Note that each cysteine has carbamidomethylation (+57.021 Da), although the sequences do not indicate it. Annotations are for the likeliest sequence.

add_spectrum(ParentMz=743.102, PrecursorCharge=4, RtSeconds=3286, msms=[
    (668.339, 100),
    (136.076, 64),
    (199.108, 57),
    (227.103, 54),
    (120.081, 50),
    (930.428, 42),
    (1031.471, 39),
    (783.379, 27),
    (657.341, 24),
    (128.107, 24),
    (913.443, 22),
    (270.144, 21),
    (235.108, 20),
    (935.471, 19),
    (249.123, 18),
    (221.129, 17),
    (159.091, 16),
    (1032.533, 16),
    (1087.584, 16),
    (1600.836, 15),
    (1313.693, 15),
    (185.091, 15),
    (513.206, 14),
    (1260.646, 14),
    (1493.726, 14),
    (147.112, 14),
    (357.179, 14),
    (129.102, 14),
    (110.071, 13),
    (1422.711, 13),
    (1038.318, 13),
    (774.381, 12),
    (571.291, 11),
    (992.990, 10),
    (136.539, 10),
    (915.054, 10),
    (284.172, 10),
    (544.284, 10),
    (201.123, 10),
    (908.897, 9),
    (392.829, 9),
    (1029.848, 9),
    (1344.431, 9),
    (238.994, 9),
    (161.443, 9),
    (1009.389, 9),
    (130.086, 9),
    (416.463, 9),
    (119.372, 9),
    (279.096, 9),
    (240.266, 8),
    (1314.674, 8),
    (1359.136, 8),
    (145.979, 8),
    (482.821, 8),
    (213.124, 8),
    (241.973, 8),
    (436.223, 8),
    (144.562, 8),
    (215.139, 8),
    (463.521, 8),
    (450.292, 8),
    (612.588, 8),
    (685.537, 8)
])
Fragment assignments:
147.112 → y1
284.172 → y2
571.291 → y5
930.428 → y8
1031.471 → y9
227.103 → b2
668.339 → b6
657.341 → b11(2+)
774.381 → b13(2+)
129.102 → y1-H2O
130.086 → y1-NH3
199.108 → a2
185.091 → int(PS)
215.139 → int(IT)
221.129 → int(TF-CO)
235.108 → int(YA)
249.123 → int(TF)
279.096 → int(YD)
110.071 → imm H
120.081 → imm F
136.076 → imm Y
Plausible peptides:
1) PEPSTREQFLQYAYDITFDPDTAHK | 90%
Molecular formula: C134H193N33O44; Cleavages seen: 9 of 24; Species: Homo sapiens; Observed mass: 2968.379 Da; Order not fixed by the main ion series: P1-E2, P3-R6, E7-Q11, Y12-A13, Y14-I16, F18-P20, D21-A23

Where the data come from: Taxonomy: Homo sapiens. Digested with trypsin. Fragment ions were generated by HCD.